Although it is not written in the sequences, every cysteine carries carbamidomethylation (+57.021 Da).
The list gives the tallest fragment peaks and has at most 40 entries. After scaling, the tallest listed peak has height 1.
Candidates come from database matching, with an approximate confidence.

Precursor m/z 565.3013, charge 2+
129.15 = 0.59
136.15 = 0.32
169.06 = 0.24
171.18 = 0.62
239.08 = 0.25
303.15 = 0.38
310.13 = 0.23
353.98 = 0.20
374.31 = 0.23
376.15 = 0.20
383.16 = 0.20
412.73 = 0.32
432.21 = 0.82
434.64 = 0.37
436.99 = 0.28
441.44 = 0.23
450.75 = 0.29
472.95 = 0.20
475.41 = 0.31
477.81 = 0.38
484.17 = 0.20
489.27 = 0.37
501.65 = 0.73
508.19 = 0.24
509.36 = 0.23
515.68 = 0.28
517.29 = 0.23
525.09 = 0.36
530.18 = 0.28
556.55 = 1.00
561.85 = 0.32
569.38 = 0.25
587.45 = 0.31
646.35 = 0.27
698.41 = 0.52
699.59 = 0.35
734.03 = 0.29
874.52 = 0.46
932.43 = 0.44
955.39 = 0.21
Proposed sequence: VRDLVDEAGR (secure)
Elemental formula: C46H80N16O17; Theoretical neutral mass: 1128.5887 Da; Error: -0.6 ppm; Share of listed intensity explained: 31%; Bonds covered: 5 of 9; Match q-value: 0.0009; Species: Methylorubrum extorquens; Precursor neutral mass: 1128.588 Da; Residues the ladder does not order: V1-R2, D3-L4, V5-D6, A8-G9
Fragment ions: {"239.08": "b2-NH3", "303.15": "y3", "432.21": "y4", "484.17": "b4", "530.18": "y5-NH3", "556.55": "p-H2O++", "646.35": "y6", "698.41": "b6", "874.52": "y8", "955.39": "b9"}

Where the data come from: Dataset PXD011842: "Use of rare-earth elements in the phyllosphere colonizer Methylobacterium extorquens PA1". Organism: Methylorubrum extorquens PA1. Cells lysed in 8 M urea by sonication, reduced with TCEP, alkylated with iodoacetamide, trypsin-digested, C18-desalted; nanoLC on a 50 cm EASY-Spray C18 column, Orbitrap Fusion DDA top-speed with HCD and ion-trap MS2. The sample: strain: PA1; material: bacterial cells. Protease used: trypsin. Run on Orbitrap Fusion, fragmented with HCD. Fragment masses are of low resolution, good to about 0.5 m/z.